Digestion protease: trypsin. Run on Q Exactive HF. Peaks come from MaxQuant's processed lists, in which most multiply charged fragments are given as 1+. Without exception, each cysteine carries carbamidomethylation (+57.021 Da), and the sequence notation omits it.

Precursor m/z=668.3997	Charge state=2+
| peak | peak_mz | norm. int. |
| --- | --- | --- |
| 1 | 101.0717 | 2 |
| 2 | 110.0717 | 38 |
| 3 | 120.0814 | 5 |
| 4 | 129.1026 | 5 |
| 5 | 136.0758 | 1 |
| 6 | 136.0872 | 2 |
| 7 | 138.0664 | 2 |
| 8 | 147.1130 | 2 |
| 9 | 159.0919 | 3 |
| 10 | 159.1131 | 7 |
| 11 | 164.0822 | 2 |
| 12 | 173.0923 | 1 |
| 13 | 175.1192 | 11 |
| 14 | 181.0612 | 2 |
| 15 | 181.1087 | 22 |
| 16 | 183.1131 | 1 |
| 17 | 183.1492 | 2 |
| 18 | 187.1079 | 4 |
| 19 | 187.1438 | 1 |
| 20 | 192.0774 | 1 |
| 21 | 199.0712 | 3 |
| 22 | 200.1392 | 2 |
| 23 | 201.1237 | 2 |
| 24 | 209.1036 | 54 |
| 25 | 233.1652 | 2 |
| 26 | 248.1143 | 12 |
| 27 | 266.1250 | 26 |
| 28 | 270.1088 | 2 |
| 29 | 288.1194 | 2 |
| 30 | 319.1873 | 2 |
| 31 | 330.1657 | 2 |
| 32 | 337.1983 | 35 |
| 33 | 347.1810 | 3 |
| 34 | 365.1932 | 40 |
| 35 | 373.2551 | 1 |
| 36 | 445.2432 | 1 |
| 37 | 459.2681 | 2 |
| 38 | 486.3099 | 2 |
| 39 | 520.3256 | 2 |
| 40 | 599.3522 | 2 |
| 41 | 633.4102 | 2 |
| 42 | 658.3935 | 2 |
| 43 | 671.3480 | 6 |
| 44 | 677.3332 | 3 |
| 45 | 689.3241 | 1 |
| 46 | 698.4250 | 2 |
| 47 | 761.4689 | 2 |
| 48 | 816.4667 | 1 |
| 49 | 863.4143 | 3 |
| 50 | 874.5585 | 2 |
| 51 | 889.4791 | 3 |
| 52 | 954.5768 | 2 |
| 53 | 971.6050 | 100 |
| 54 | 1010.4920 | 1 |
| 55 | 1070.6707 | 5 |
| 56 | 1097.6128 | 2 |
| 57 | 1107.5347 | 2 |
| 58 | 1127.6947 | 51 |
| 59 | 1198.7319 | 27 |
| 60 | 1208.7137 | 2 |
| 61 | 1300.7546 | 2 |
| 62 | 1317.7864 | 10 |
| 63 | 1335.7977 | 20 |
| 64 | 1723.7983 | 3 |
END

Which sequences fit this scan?
1) HAGVPLQLFVVR (99%)

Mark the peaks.
175.1192: y1, 373.2551: y3, 520.3256: y4, 633.4102: y5, 761.4689: y6, 874.5585: y7, 971.6050: y8, 486.3099: y8 2+, 1070.6707: y9, 1127.6947: y10, 1198.7319: y11, 209.1036: b2, 266.1250: b3, 365.1932: b4, 816.4667: b8, 954.5768: y8-NH3, 248.1143: b3-H2O, 347.1810: b4-H2O, 181.1087: a2, 337.1983: a4, 1335.7977: parent, 599.3522: PLQLF internal, 698.4250: PLQLFV internal, 101.0717: immonium Q, 110.0717: immonium H, 120.0814: immonium F

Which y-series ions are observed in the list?
y1, y3, y4, y5, y6, y7, y8, y9, y10 and y11.

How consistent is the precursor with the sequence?
Error in ppm: +1.9 (calculated m/z 668.3984).

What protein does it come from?
aspartyl aminopeptidase (BJF96_g8900, A0AA44WB38), residues 421 to 432 (shared; other genes: 1).

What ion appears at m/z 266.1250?
The peak at m/z 266.1250 comes from b3, that is, the first 3 residues (HAG), charge 1+.